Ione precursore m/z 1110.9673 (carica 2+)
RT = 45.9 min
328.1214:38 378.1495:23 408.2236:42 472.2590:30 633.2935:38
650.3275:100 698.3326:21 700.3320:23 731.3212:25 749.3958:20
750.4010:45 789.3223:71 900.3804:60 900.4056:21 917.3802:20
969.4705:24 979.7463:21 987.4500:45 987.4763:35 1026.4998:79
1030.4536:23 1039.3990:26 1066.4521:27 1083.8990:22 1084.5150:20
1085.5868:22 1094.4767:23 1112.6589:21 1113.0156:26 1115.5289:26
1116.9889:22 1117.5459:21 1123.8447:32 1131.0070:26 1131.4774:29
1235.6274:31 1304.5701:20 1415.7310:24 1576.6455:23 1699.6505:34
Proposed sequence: ADETKDEQFEQC[Trioxidation]VQNFNK
ID confidence: toss-up, 40%
Lower-ranked matches: another sequence or form (toss-up, 60%)
Observed mass: 2219.920 Da
Fragment assignments: y3 = 408.2236, y5-NH3 = 633.2935, y5 = 650.3275, y6 = 749.3958, b7 = 789.3223, y7 = 900.3804, b8 = 917.3802, y17-H2O++ = 1066.4521, y10 = 1304.5701, b14 = 1699.6505

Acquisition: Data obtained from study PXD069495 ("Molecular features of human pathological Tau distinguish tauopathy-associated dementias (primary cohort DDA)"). The sample was taken from Homo sapiens. Recorded for this sample: material: cerebral cortex; clinical group: chronic traumatic encephalopathy; extract: sarkosyl-insoluble fraction. Proteins were proteolysed with trypsin. Spectrometer: timsTOF Pro.